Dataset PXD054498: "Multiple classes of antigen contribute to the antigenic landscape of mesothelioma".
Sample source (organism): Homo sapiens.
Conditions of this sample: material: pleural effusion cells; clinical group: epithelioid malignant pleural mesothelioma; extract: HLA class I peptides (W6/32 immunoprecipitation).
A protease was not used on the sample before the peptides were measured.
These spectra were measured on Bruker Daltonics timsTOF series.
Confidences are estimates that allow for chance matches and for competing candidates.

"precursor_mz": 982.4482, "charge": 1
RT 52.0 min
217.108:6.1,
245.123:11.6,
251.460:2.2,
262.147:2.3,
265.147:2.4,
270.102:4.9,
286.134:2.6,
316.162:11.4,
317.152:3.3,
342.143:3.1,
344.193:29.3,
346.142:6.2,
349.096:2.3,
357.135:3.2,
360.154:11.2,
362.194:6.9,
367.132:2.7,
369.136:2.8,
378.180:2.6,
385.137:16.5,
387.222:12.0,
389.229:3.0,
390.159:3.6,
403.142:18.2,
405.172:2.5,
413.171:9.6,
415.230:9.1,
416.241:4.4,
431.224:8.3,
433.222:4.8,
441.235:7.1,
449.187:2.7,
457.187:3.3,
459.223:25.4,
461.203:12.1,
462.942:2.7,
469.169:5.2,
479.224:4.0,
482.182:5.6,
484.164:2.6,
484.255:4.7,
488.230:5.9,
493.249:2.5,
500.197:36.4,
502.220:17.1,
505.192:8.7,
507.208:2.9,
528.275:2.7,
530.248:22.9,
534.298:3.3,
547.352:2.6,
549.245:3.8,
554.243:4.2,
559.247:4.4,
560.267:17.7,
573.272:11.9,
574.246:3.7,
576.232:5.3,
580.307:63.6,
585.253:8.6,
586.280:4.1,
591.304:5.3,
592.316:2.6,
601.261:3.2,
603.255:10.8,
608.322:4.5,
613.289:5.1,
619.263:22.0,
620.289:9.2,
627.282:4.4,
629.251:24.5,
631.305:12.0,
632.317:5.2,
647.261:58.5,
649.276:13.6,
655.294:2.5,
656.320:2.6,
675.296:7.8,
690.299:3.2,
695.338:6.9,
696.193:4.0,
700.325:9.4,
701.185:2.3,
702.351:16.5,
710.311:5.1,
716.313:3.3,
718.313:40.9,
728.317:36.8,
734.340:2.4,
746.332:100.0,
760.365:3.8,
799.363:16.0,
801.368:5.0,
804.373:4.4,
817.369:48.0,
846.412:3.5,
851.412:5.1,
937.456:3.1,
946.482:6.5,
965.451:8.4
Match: DATDPFVAF
Assignment confidence: 0.99
Molecular formula: C46H63N9O15; Precursor mass error: -3.5 ppm; Matched intensity: 53%; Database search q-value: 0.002; Protein match: Acyl-CoA (8-3)-desaturase (FADS1, O60427); Residues: 66-74; Protein's organism: Homo sapiens; Order not fixed by the main ion series: D1-T3
Fragment matches: 245.123 int. PF | 344.193 int. PFV | 360.154 int. DPF | 385.137 b4-H2O | 403.142 b4 | 415.230 int. PFVA | 416.241 int. PFVA 13C | 459.223 int. DPFV | 461.203 int. TDPF | 482.182 b5-H2O | 500.197 b5 | 580.307 y5 | 619.263 a6 | 629.251 b6-H2O | 647.261 b6 | 695.338 y6 | 728.317 b7-H2O | 746.332 b7 | 799.363 b8-H2O | 817.369 b8